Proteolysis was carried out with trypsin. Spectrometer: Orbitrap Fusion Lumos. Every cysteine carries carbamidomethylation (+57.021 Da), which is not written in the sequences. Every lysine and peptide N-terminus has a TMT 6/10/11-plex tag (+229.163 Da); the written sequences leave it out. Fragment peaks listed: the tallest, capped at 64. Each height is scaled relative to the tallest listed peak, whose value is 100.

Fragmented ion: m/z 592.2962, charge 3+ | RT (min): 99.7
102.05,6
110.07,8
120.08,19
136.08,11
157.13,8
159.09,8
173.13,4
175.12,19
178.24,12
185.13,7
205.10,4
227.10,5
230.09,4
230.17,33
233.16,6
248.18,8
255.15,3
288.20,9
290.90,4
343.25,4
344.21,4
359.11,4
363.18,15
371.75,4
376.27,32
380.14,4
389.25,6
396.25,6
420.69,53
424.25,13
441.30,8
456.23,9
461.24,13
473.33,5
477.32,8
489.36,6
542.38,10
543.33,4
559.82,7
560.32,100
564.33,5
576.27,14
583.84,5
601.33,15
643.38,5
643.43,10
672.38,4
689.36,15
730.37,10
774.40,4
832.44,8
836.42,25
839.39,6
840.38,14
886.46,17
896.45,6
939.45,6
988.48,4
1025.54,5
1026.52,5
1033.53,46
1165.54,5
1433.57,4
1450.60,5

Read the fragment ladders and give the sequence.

For the precursor at m/z 592.2962 in charge state 3+, the neutral mass is 1773.867 Da.

y series, read from the C-terminus, starting from water plus a proton (19.018):
y1 175.12: +156.10 = R
y(n) 461.24: +286.12 = a gap (residues unknown)
y(n) 576.27: +115.03 = D
y(n) 689.36: +113.09 = L/I
y(n) 836.42: +147.06 = F
y(n) 1165.54: +329.12 = a gap (residues unknown)
The gap from the last y ion to the whole peptide (MH+) is 609.33, which corresponds to a gap (residues unknown)

b series, reading in from the N-terminus, initial value a proton (1.007):
b2 424.25: +423.24 = tentatively G + H, after taking off the terminal +229.16, order unknown
b(n) 840.38: +416.13 = a gap (residues unknown)
b(n) 939.45: +99.07 = V

Across the two ladders, b 424.25 to the complement of y 1165.54: 186.09 = W
Across the two ladders, b 840.38 to the complement of y 1165.54: 230.04 = a gap consistent with D + D

Result: <423.24>W<230.04>VFLD<286.12>R, incomplete where a mass is shown. I and L are not distinguished.

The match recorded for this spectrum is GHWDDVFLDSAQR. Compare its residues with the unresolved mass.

423.24 Da is [TMT6plex]-GH, whose residues add up to 423.243.
230.04 Da is DD, whose residues add up to 230.054.
286.12 Da is SAQ, whose residues add up to 286.128.
Whole peptide: calculated 1773.864 Da, measured 1773.867.

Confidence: 99%
Peak labels:
mz,ion
110.07,imm. H
120.08,imm. F
159.09,imm. W
175.12,y1
230.17,tag ion
363.18,b4++
396.25,a2
420.69,b5++
424.25,b2
461.24,y4
576.27,y5
689.36,y6
836.42,y7
840.38,b5
939.45,b6
1165.54,y10